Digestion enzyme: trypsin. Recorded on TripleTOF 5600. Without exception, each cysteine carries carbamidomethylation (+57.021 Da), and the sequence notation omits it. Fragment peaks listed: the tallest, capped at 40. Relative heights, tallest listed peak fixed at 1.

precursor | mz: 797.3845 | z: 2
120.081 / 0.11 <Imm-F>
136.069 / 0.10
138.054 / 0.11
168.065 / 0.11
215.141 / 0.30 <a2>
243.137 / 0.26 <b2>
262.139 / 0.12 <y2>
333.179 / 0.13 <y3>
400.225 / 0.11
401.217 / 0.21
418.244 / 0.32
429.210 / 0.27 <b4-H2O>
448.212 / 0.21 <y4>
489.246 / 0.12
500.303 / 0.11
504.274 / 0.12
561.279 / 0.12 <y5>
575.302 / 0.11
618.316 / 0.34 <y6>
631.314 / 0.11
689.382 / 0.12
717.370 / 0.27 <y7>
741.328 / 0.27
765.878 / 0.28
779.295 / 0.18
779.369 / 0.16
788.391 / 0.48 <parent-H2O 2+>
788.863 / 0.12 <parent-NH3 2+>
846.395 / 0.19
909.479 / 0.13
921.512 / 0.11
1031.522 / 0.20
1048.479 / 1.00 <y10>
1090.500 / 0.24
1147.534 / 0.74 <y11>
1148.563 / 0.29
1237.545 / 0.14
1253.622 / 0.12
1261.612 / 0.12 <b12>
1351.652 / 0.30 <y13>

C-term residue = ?
Lysine, K.

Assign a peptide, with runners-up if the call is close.
EIGFVSDEVGLDADK
Certainty: 0.99

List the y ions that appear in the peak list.
y2, y3, y4, y5, y6, y7, y10, y11 and y13.